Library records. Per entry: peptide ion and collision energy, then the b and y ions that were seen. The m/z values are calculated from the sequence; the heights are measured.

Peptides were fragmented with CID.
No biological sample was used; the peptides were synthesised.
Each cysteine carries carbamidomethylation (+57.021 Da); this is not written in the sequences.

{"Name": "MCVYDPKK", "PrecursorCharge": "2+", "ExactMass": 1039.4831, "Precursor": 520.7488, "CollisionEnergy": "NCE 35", "ms2": [[244.147, 2.00, "y4++"], [275.208, 12.00, "y2"], [292.078, 45.00, "b2"], [372.261, 85.99, "y3"], [391.147, 27.00, "b3"], [447.696, 3.00, "b7++"], [455.229, 33.01, "y7++"], [487.287, 9.00, "y4"], [554.210, 4.00, "b4"], [650.351, 54.98, "y5"], [669.237, 64.01, "b5"], [749.419, 100.00, "y6"], [894.385, 6.00, "b7"], [909.450, 18.99, "y7"]]}

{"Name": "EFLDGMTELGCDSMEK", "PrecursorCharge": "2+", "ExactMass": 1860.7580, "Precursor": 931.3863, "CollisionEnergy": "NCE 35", "ms2": [[276.155, 1.00, "y2"], [390.202, 1.00, "b3"], [407.196, 2.00, "y3"], [494.228, 9.00, "y4"], [505.229, 4.00, "b4"], [562.251, 1.00, "b5"], [609.255, 11.00, "y5"], [679.275, 1.00, "y12++"], [693.291, 12.00, "b6"], [736.789, 3.00, "y13++"], [769.286, 17.00, "y6"], [794.339, 9.00, "b7"], [826.307, 100.00, "y7"], [866.865, 3.00, "y15++"], [923.382, 4.00, "b8"], [939.391, 39.99, "y8"], [1036.466, 24.00, "b9"], [1068.434, 28.00, "y9"], [1093.487, 5.00, "b10"], [1169.481, 54.98, "y10"], [1253.518, 3.00, "b11"], [1300.522, 8.00, "y11"], [1357.543, 21.00, "y12"], [1368.545, 5.00, "b12"], [1455.577, 3.00, "b13"], [1472.570, 16.00, "y13"], [1585.654, 2.00, "y14"], [1586.617, 3.00, "b14"], [1715.660, 4.00, "b15"]]}

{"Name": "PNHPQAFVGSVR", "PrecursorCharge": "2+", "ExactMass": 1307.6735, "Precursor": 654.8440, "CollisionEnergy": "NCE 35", "ms2": [[212.103, 1.00, "b2"], [349.162, 18.01, "b3"], [418.241, 6.00, "y4"], [446.215, 1.00, "b4"], [480.767, 14.00, "y9++"], [517.309, 5.00, "y5"], [518.254, 2.00, "b10++"], [549.296, 50.00, "y10++"], [574.273, 2.00, "b5"], [606.318, 5.00, "y11++"], [645.310, 18.99, "b6"], [664.378, 5.00, "y6"], [735.415, 7.00, "y7"], [792.379, 3.00, "b7"], [863.473, 7.00, "y8"], [891.447, 4.00, "b8"], [960.526, 100.00, "y9"], [1035.501, 2.00, "b10"], [1097.585, 9.00, "y10"], [1134.569, 2.00, "b11"]]}

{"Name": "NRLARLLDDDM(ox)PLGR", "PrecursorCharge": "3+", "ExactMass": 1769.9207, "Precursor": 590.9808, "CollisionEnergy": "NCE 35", "ms2": [[419.275, 8.33, "b7++"], [442.277, 16.66, "y4"], [476.788, 83.35, "b8++"], [534.301, 100.00, "b9++"], [665.333, 16.66, "b11++"], [704.340, 25.00, "y6"], [750.896, 16.66, "y13++"], [770.401, 8.33, "b13++"], [819.367, 16.66, "y7"]]}

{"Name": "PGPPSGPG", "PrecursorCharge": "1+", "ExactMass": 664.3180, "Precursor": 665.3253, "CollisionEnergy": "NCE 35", "ms2": [[349.187, 1.00, "b4"], [414.198, 4.00, "y5"], [436.219, 3.00, "b5"], [493.241, 15.00, "b6"], [511.251, 100.00, "y6"], [568.273, 6.00, "y7"], [590.293, 2.00, "b7"]]}

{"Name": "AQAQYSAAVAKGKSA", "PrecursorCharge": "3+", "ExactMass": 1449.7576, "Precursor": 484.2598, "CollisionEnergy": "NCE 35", "ms2": [[177.087, 2.00, "y2"], [200.103, 10.00, "b2"], [271.140, 3.00, "b3"], [330.706, 1.00, "y7++"], [362.203, 3.00, "y4"], [366.224, 2.00, "y8++"], [399.199, 2.00, "b4"], [445.259, 7.00, "y10++"], [526.790, 7.00, "y11++"], [545.288, 2.00, "b11++"], [561.336, 4.00, "y6"], [562.262, 2.00, "b5"], [573.799, 1.00, "b12++"], [590.820, 9.00, "y12++"], [626.338, 100.00, "y13++"], [637.846, 7.00, "b13++"], [649.294, 1.00, "b6"], [660.404, 2.00, "y7"], [681.362, 8.00, "b14++"], [690.367, 2.00, "y14++"], [720.331, 1.00, "b7"], [731.441, 1.00, "y8"], [791.368, 1.00, "b8"], [890.437, 2.00, "b9"]]}

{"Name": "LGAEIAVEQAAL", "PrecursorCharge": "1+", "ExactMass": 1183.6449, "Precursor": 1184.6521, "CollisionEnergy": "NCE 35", "ms2": [[484.277, 1.00, "b5"], [555.314, 3.00, "b6"], [630.346, 1.00, "y6"], [654.382, 9.00, "b7"], [701.383, 3.00, "y7"], [783.425, 9.00, "b8"], [911.483, 20.00, "b9"], [982.520, 74.02, "b10"], [1053.557, 100.00, "b11"], [1071.568, 5.00, "y11"]]}

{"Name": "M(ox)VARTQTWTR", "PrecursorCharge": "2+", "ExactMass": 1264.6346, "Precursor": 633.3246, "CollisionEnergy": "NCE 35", "ms2": [[247.111, 15.38, "b2"], [276.167, 23.07, "y2"], [288.152, 15.38, "b5++"], [318.148, 15.38, "b3"], [402.705, 7.69, "b7++"], [462.246, 30.76, "y3"], [474.249, 46.14, "b4"], [495.745, 23.07, "b8++"], [510.273, 23.07, "y8++"], [546.269, 76.90, "b9++"], [559.807, 76.90, "y9++"], [563.294, 53.86, "y4"], [575.297, 23.07, "b5"], [691.352, 38.45, "y5"], [703.356, 38.45, "b6"], [792.400, 100.00, "y6"], [804.403, 46.14, "b7"], [990.483, 61.52, "b8"], [1091.530, 100.00, "b9"], [1118.607, 15.38, "y9"]]}

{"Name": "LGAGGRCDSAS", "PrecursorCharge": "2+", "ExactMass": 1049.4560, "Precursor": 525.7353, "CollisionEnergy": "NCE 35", "ms2": [[171.113, 6.00, "b2"], [177.087, 3.00, "y2"], [242.150, 6.00, "b3"], [264.119, 2.00, "y3"], [299.171, 2.00, "b4"], [356.193, 1.00, "b5"], [379.146, 4.00, "y4"], [394.179, 5.00, "b8++"], [405.164, 3.00, "y8++"], [437.695, 22.00, "b9++"], [440.683, 38.99, "y9++"], [469.193, 18.01, "y10++"], [473.214, 100.00, "b10++"], [512.294, 5.00, "b6"], [539.177, 2.00, "y5"], [672.325, 3.00, "b7"], [695.278, 3.00, "y6"], [752.299, 11.00, "y7"], [787.352, 21.00, "b8"], [809.321, 34.01, "y8"], [874.384, 15.00, "b9"], [880.358, 10.00, "y9"], [937.379, 13.00, "y10"], [945.421, 7.00, "b10"]]}

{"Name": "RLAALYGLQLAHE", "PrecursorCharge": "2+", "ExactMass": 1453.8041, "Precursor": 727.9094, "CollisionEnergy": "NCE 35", "ms2": [[285.119, 20.00, "y2"], [341.230, 1.00, "b3"], [355.695, 2.00, "y6++"], [356.156, 7.00, "y3"], [373.221, 2.00, "b7++"], [412.267, 3.00, "b4"], [429.763, 5.00, "b8++"], [469.241, 6.00, "y4"], [493.793, 7.00, "b9++"], [522.280, 1.00, "y9++"], [525.351, 11.00, "b5"], [550.335, 12.00, "b10++"], [585.853, 3.00, "b11++"], [593.317, 3.00, "y11++"], [597.299, 5.00, "y5"], [654.383, 24.00, "b12++"], [688.414, 9.00, "b6"], [710.383, 14.00, "y6"], [745.436, 9.00, "b7"], [767.405, 7.00, "y7"], [858.520, 12.00, "b8"], [930.468, 6.00, "y8"], [986.578, 27.00, "b9"], [1043.552, 2.00, "y9"], [1099.662, 26.00, "b10"], [1114.589, 1.00, "y10"], [1170.699, 100.00, "b11"], [1298.710, 2.00, "y12"]]}

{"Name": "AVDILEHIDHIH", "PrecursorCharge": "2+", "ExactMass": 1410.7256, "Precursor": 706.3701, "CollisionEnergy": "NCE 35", "ms2": [[269.161, 10.00, "y2"], [286.140, 17.00, "b3"], [386.198, 4.00, "y6++"], [399.224, 14.00, "b4"], [406.220, 16.00, "y3"], [446.250, 2.00, "b8++"], [450.720, 2.00, "y7++"], [503.764, 5.00, "b9++"], [507.262, 7.00, "y8++"], [512.308, 7.00, "b5"], [521.247, 37.01, "y4"], [563.804, 27.00, "y9++"], [572.293, 20.00, "b10++"], [621.317, 47.00, "y10++"], [628.835, 9.00, "b11++"], [634.331, 28.00, "y5"], [641.350, 15.00, "b6"], [670.852, 13.00, "y11++"], [771.390, 43.99, "y6"], [778.409, 30.00, "b7"], [891.493, 45.00, "b8"], [900.432, 27.00, "y7"], [1006.520, 39.99, "b9"], [1013.516, 30.00, "y8"], [1126.600, 4.00, "y9"], [1143.579, 30.00, "b10"], [1241.627, 5.00, "y10"], [1256.663, 100.00, "b11"]]}

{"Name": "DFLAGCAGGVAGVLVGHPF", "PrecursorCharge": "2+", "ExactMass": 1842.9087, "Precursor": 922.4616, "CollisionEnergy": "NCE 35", "ms2": [[263.103, 6.00, "b2"], [376.187, 6.00, "b3"], [400.198, 4.00, "y3"], [447.224, 7.00, "b4"], [457.219, 38.99, "y4"], [498.287, 2.00, "y10++"], [504.245, 5.00, "b5"], [555.309, 3.00, "y12++"], [556.288, 34.01, "y5"], [590.827, 1.00, "y13++"], [664.276, 11.00, "b6"], [669.372, 50.98, "y6"], [670.843, 16.00, "y14++"], [699.353, 7.00, "y15++"], [734.872, 18.99, "y16++"], [735.313, 33.01, "b7"], [768.440, 15.00, "y7"], [791.396, 31.01, "b17++"], [792.334, 15.00, "b8"], [825.462, 79.00, "y8"], [839.922, 35.01, "b18++"], [849.356, 14.00, "b9"], [864.948, 14.00, "y18++"], [896.499, 100.00, "y9"], [948.424, 35.01, "b10"], [995.567, 14.00, "y10"], [1019.461, 38.99, "b11"], [1052.589, 26.00, "y11"], [1076.483, 9.00, "b12"], [1109.610, 56.98, "y12"], [1175.551, 38.99, "b13"], [1180.647, 34.01, "y13"], [1288.635, 36.01, "b14"], [1340.678, 11.00, "y14"], [1387.704, 54.98, "b15"], [1397.699, 31.01, "y15"], [1444.725, 5.00, "b16"], [1468.737, 10.00, "y16"], [1581.784, 17.00, "b17"]]}